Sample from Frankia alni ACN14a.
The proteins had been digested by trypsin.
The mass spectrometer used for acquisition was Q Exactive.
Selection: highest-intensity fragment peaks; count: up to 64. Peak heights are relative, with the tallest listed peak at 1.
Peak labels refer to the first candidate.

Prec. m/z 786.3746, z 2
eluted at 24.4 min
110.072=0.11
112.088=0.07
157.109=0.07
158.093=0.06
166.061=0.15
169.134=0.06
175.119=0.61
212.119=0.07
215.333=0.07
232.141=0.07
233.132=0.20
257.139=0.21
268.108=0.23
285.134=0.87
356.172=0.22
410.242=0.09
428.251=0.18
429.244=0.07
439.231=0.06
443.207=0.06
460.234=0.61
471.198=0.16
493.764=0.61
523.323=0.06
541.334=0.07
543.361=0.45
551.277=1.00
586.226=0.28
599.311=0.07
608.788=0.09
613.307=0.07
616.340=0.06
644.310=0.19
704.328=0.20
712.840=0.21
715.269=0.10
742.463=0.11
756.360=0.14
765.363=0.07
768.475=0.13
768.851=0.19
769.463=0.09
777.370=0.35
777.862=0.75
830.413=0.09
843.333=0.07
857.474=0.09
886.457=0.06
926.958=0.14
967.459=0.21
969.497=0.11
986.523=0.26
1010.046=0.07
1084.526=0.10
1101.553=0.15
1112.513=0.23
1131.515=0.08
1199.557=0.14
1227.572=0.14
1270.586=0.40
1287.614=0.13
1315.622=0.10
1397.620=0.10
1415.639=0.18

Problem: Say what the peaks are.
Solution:
- 551.277: y9^2
- 285.134: b2
- 777.862: precursor-NH3^2
- 493.764: y8^2
- 175.119: y1
- 460.234: y4
- 1270.586: y11-NH3
- 777.370: precursor-H2O^2
- 586.226: b5
- 986.523: y8
- 1112.513: b9
- 356.172: b3
- 257.139: a2
- 712.840: y12^2
- 704.328: y12-NH3^2
- 644.310: y11^2
- 471.198: b4
- 1101.553: y9
- 1199.557: y10-NH3
- 1287.614: y11
- 110.072: imm H
- 969.497: y8-NH3
- 1397.620: b12
- 715.269: b6
- 1084.526: y9-NH3
- 608.788: y10^2
- 857.474: y7
- 429.244: y7^2
- 157.109: y1-H2O
- 599.311: y5-NH3
- 843.333: b7
- 112.088: imm R-NH3
- 232.141: y2
- 616.340: y5
- 158.093: y1-NH3
- 443.207: y4-NH3

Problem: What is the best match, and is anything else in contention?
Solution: FHADDEQLRPMGR (almost certain)

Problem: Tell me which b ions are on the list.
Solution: b2, b3, b4, b5, b6, b7, b9 and b12.